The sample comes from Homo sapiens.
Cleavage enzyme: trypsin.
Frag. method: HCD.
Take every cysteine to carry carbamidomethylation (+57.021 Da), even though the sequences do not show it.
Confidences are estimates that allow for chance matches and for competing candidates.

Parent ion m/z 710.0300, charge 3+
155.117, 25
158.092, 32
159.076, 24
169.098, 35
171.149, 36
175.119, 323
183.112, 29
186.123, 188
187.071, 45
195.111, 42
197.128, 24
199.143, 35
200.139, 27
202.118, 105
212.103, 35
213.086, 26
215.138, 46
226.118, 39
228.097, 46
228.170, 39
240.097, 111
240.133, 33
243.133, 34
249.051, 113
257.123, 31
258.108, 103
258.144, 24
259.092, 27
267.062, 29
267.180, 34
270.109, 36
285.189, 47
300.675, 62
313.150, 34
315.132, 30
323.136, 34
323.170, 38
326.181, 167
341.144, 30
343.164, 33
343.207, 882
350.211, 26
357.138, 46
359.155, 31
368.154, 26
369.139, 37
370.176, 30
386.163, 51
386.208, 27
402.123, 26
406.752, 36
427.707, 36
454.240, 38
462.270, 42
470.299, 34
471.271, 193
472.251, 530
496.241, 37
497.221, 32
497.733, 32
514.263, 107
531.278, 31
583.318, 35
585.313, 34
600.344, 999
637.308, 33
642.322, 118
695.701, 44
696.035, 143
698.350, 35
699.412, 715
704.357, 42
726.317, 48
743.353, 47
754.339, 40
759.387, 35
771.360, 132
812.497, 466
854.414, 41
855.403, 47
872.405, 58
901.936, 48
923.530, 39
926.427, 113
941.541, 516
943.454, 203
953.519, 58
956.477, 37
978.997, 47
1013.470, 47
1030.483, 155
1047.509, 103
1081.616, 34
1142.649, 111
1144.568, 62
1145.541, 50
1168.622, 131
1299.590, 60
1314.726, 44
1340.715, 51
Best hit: KAGEQQETASR[Deamidated]ELVKEPAR
Probability: 0.90
Modified residues: citrullination on R11
Chemical formula: C88H150N28O33
Monoisotopic mass: 2127.0920 Da
Precursor mass error: -11.2 ppm
Species: Homo sapiens
Measured neutral mass: 2127.068 Da
Residues whose order the peaks leave open: K1-A2, G3-E4, P17-A18
Fragment ions:
- y1-NH3, 158.092
- int(AS), 159.076
- int(PA), 169.098
- y1, 175.119
- b2-NH3, 183.112
- int(GE), 187.071
- b2, 200.139
- int(EL-CO), 215.138
- int(VK), 228.170
- int(EQ-H2O), 240.097
- b3-NH3, 240.133
- int(EL), 243.133
- int(QQ), 257.123
- int(EQ), 258.108
- int(KE), 258.144
- y5++, 300.675
- b6-NH3++, 313.150
- int(GEQ), 315.132
- y3-NH3, 326.181
- int(QET-H2O), 341.144
- y3, 343.207
- y6++, 350.211
- int(QET), 359.155
- int(EQQ-H2O), 368.154
- int(EQQ), 386.163
- b4, 386.208
- y7++, 406.752
- b8-H2O++, 427.707
- y4-H2O, 454.240
- y8-H2O++, 462.270
- int(ELVK), 470.299
- y8++, 471.271
- y4, 472.251
- b5, 514.263
- y5-NH3, 583.318
- y5, 600.344
- b6, 642.322
- y6, 699.412
- parent-NH3+++, 704.357
- b7-NH3, 754.339
- b7, 771.360
- y7, 812.497
- b8, 872.405
- y8-H2O, 923.530
- b9-NH3, 926.427
- y8, 941.541
- b9, 943.454
- y17-NH3++, 956.477
- b10, 1030.483
- y10-NH3, 1168.622
- b12-NH3, 1299.590
- y12-NH3, 1340.715